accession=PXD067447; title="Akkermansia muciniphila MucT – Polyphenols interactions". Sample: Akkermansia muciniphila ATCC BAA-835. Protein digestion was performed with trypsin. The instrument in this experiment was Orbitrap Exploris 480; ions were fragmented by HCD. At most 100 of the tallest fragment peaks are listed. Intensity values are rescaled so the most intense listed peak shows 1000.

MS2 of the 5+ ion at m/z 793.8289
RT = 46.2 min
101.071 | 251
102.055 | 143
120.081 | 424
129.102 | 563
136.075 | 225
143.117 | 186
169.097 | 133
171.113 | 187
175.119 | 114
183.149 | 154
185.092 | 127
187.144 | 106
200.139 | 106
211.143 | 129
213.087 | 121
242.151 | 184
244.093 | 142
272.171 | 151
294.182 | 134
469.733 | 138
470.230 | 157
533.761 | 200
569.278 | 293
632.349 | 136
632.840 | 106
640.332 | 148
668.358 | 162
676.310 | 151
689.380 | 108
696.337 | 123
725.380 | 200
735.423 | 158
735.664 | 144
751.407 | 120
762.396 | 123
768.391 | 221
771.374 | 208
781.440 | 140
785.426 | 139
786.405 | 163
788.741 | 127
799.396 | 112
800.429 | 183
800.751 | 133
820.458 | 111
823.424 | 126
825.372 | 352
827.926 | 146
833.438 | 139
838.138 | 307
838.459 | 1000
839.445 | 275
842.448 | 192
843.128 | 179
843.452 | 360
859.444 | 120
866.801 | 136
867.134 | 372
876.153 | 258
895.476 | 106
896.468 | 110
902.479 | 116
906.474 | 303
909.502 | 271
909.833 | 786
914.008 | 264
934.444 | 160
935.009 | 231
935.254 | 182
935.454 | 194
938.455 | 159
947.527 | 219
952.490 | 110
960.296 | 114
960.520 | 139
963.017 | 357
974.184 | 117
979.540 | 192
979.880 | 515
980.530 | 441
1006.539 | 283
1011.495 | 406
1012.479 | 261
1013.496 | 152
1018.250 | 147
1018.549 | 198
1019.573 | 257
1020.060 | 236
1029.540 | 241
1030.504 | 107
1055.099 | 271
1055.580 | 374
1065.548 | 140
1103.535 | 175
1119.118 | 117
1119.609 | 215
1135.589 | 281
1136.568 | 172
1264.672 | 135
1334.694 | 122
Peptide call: ETADKLQQDPLTLPVRDQLQDLLAKEGEFNASLLR - 90%
Modified residues: none
Calculated mass: 3964.0906 Da
Bonds covered: 12 of 34
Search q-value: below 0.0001
Protein match: Transcription antitermination protein NusB (nusB, B2UNF0)
Protein positions: 70-104
Taxon: Akkermansia muciniphila
Fragment annotation: 101.071 is Q immonium | 102.055 is a1 | 120.081 is F immonium | 175.119 is y1 | 213.087 is b2-18 | 632.349 is y11(2+) | 640.332 is b6-18 | 768.391 is b7-18 | 786.405 is b7 | 820.458 is y7 | 838.138 is y22(3+) | 838.459 is y15(2+) | 902.479 is y16(2+) | 909.502 is y24(3+) | 909.833 is y24(3+) iso1 | 952.490 is b17-17(2+) | 979.540 is y26(3+) | 979.880 is y26(3+) iso1 | 1006.539 is y9 | 1135.589 is y10 | 1334.694 is y12